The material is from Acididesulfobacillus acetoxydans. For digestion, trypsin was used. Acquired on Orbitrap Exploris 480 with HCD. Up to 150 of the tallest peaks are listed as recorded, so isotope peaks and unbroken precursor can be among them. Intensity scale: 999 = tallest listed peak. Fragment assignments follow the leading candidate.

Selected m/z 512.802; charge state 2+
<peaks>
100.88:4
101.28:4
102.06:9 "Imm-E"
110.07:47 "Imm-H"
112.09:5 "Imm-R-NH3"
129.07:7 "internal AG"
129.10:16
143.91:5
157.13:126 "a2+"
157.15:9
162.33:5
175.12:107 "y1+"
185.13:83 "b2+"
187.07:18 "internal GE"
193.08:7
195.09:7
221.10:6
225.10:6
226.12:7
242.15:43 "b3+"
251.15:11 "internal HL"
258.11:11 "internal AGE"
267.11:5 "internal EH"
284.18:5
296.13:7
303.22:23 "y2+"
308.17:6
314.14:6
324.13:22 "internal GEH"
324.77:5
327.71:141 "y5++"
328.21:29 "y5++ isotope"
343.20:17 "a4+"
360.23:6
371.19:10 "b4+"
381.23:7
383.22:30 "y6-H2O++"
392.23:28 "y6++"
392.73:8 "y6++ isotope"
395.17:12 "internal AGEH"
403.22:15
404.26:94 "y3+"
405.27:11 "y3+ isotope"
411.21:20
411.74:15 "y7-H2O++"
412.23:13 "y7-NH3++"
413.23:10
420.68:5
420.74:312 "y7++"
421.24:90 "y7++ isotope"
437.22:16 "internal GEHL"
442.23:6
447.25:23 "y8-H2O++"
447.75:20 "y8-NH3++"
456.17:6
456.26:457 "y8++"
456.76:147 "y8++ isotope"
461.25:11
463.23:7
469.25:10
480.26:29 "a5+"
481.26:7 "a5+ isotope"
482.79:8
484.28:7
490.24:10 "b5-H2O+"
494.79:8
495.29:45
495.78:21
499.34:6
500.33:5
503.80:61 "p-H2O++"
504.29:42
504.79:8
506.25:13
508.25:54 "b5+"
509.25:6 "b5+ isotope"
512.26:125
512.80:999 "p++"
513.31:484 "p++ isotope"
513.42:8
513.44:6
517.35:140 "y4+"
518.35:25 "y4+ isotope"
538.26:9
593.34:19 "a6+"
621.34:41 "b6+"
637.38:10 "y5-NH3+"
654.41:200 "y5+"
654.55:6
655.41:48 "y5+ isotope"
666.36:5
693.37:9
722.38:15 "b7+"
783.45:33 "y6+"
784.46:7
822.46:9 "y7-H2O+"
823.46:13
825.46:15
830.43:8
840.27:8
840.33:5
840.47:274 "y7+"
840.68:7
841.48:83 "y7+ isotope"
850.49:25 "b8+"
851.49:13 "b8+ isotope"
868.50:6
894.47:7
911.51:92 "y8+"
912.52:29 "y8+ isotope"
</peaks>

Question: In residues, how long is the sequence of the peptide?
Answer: 9 amino acid residues.

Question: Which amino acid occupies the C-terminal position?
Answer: That is arginine (R).

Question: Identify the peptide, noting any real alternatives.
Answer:
* LAGEHLTKR (confident, 99%)

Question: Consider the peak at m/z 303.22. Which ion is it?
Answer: The ion observed at m/z 303.22 is y2+. It represents the last 2 residues (KR), charge 1+.

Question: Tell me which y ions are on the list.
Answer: y1, y2, y3, y4, y5, y6, y7 and y8.

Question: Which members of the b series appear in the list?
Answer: b2, b3, b4, b5, b6, b7 and b8.

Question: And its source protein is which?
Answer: Molybdopterin molybdenumtransferase (DEACI_2566, A0A8S0Y3B0), residues 306 to 314.